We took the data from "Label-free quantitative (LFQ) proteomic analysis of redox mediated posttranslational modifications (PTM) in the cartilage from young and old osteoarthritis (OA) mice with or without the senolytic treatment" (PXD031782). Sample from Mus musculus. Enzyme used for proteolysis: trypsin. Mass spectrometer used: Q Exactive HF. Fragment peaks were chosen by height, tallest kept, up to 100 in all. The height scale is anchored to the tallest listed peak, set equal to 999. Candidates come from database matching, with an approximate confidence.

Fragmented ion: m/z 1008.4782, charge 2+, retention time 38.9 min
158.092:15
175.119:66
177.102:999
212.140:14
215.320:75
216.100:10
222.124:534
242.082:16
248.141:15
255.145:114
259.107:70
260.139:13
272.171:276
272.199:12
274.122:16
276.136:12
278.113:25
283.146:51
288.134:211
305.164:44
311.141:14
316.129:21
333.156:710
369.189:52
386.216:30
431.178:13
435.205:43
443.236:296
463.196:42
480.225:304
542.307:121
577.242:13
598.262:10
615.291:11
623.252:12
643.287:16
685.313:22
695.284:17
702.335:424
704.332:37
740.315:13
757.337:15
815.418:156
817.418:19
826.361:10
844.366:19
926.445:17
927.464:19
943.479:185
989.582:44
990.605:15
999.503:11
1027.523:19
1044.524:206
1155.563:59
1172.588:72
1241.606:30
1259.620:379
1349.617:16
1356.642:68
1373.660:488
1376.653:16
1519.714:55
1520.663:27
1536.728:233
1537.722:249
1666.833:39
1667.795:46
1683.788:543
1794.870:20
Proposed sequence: [Carbamidomethyl]-FQFYNSQTQIC[Carbamidomethyl]VGNPR
Est. probability: 0.60
Not ruled out: n/a
Fragment annotation: 158.092 = y1-NH3 | 175.119 = y1 | 177.102 = a1 | 216.100 = SQ internal | 248.141 = QF-CO internal | 255.145 = y2-NH3 | 272.171 = y2 | 274.122 = IC[Carbamidomethyl] internal | 276.136 = QF internal | 278.113 = YN internal | 283.146 = FY-CO internal | 305.164 = a2 | 311.141 = FY internal | 316.129 = b2-NH3 | 333.156 = b2 | 369.189 = y3-NH3 | 386.216 = y3 | 443.236 = y4 | 463.196 = b3-NH3 | 480.225 = b3 | 542.307 = y5 | 615.291 = a4 | 643.287 = b4 | 685.313 = y6-NH3 | 702.335 = y6 | 757.337 = b5 | 815.418 = y7 | 826.361 = b6-H2O | 844.366 = b6 | 926.445 = y8-NH3 | 943.479 = y8 | 1044.524 = y9 | 1155.563 = y10-NH3 | 1172.588 = y10 | 1241.606 = y11-H2O | 1259.620 = y11 | 1356.642 = y12-NH3 | 1373.660 = y12 | 1519.714 = y13-NH3 | 1536.728 = y13 | 1537.722 = y13 iso1 | 1683.788 = y14